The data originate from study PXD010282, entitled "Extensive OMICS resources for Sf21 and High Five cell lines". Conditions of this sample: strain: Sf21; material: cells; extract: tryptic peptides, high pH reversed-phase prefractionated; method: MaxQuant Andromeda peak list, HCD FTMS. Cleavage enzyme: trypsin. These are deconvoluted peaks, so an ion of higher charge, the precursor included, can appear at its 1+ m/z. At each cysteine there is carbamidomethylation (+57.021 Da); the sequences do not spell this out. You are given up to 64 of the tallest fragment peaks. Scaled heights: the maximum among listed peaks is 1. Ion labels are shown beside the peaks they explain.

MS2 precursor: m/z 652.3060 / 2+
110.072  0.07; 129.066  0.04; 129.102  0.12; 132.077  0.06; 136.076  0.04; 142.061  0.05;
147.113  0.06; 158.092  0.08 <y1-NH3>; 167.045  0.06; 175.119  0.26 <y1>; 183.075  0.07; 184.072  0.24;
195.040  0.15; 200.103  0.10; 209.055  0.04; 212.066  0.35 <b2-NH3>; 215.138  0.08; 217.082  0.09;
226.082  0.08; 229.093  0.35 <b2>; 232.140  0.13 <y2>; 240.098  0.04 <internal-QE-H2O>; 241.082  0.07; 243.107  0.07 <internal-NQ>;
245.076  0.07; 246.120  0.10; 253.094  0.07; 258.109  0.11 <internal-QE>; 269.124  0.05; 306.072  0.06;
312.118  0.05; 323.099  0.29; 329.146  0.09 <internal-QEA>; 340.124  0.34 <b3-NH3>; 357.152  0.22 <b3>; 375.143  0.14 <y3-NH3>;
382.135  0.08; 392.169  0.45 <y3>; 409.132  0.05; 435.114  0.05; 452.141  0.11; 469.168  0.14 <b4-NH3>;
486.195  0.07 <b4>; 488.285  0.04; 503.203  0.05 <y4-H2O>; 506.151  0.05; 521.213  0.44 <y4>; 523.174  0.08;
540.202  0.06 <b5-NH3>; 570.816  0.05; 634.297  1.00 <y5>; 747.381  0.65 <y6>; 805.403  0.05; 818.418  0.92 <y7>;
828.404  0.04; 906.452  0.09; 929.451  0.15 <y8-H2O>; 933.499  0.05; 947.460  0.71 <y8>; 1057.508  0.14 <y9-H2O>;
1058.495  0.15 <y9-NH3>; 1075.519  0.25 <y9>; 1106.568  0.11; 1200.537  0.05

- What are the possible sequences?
  NNQEAILECGR (99%)